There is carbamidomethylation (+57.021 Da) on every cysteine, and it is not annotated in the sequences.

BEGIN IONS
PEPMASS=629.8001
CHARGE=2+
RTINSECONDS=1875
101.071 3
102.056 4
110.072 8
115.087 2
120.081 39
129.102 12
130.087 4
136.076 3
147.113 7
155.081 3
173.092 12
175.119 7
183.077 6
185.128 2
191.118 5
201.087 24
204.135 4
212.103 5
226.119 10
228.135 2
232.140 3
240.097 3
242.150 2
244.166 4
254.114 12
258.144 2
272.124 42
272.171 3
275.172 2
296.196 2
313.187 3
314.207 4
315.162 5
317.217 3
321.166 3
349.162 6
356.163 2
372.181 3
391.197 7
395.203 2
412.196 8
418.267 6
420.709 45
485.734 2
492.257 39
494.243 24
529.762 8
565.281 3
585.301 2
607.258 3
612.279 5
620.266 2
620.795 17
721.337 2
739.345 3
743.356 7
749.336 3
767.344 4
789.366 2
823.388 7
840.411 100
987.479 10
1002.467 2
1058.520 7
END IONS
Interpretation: EAAFPNHPYGR
Estimated probability: 0.99
Also possible: none in contention
Calculated mass: 1257.5891 Da; Precursor error: -2.7 ppm; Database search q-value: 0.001
Fragment matches: y1 at 175.119, y2 at 232.140, y3 at 395.203, y4 at 492.257, y5^2 at 315.162, y6 at 743.356, y6^2 at 372.181, y7 at 840.411, y7^2 at 420.709, y8 at 987.479, y8^2 at 494.243, y9 at 1058.520, y9^2 at 529.762, y10^2 at 565.281, b2 at 201.087, b3 at 272.124, b7 at 767.344, y7-17 at 823.388, y7-17^2 at 412.196, y8-17^2 at 485.734, b2-18 at 183.077, b3-18 at 254.114, b6-18 at 612.279, b7-18 at 749.336, a1 at 102.056, a2 at 173.092, precursor-18^2 at 620.795, int(PN) at 212.103, int(PNH) at 349.162, imm(H) at 110.072, imm(F) at 120.081, imm(Y) at 136.076

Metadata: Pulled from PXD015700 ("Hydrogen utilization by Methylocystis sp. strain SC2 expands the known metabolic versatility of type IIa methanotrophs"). The sample was obtained from Methylocystis hydrogenophila. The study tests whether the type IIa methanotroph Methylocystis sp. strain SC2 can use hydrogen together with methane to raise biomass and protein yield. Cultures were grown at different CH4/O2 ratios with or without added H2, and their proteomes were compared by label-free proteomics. Sample details: strain: SC2; material: cells. The proteins had been digested by trypsin. Data acquired on Q Exactive.